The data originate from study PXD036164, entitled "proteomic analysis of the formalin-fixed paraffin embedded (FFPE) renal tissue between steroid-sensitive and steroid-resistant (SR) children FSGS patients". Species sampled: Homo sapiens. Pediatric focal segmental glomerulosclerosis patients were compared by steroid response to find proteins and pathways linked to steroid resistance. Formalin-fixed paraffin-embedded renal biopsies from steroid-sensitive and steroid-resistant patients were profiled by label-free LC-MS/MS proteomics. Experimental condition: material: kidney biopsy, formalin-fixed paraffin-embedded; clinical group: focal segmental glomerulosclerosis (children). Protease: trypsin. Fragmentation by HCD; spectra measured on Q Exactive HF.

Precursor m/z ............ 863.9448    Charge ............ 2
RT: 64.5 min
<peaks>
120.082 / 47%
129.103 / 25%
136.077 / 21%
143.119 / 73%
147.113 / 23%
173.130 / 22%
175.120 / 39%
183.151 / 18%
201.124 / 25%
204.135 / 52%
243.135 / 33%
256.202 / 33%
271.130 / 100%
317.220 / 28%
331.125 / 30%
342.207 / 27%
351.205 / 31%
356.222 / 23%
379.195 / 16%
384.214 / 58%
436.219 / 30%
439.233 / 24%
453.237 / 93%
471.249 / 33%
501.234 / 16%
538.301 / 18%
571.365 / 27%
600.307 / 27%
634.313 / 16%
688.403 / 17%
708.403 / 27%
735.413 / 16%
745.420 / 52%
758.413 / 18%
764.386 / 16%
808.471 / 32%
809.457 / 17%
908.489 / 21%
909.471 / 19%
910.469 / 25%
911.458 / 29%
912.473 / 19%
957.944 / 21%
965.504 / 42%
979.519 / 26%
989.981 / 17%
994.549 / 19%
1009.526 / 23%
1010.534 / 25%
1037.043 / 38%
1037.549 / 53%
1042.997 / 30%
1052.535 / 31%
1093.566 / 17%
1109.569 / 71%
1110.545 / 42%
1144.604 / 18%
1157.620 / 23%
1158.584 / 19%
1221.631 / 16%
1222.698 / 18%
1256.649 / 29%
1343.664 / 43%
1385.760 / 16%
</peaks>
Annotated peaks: 147.113 y1 +K | 204.135 y2 +G | 317.220 y3 +L | 688.403 y7 | 745.420 y8 +G | 908.489 y9 +Y | 965.504 y10 +G | 1052.535 y11 +S | 1109.569 y12 +G | 1256.649 y13 +F | 1343.664 y14 +S | 271.130 b2 +[+27.9949]-EI | 384.214 b3 +I | 471.249 b4 +S | 129.103 y1-18 | 453.237 b4-18 | 600.307 b5-18 | 243.135 a2 | 356.222 a3 | 173.130 internal IS-28 | 201.124 internal IS | 120.082 F immonium | 136.077 Y immonium
Interpretation: [+27.9949]-EIISFGSGYGGNSLLGK
ID confidence: high, 90%
Modifications: formylation on the N-terminus
Chemical formula: C77H119N19O26
Calculated monoisotopic mass: 1725.8574 Da
Intensity explained: 47%
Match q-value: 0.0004
Order not fixed by the main ion series: E1-I2, G11-L14